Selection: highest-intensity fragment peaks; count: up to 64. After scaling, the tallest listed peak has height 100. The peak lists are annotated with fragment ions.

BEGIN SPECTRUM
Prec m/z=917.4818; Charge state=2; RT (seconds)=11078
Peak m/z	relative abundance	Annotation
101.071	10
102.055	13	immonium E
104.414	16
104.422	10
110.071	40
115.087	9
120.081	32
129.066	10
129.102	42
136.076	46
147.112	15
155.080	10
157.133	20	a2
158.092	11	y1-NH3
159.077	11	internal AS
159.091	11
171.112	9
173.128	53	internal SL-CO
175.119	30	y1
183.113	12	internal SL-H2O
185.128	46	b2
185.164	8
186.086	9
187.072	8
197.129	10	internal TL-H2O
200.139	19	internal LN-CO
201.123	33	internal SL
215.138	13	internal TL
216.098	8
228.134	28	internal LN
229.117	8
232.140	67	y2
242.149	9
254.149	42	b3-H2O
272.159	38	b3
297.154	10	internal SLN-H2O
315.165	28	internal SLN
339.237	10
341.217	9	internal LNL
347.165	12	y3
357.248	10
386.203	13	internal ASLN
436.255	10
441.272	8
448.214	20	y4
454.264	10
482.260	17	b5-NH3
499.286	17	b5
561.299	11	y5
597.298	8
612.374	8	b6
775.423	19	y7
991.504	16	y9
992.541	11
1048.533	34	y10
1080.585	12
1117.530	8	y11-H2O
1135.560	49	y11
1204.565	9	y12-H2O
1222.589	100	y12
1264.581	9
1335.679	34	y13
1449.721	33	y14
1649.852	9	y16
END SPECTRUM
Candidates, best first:
1. IASLNLSSGSETLLTDGR 0.99
Elemental formula: C76H132N22O30
Mass error: +0.6 ppm
Bond coverage: 14 of 17
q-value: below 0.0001
Taxon: Bordetella bronchiseptica
Measured neutral mass: 1832.949 Da

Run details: The sample originates from Bordetella bronchiseptica. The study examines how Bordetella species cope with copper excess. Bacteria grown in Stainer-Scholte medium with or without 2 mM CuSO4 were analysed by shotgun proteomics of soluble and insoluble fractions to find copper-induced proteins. The sample: material: cells; medium: Stainer-Scholte medium. Proteolytic enzyme: trypsin. Mass spectrometer used: Q Exactive.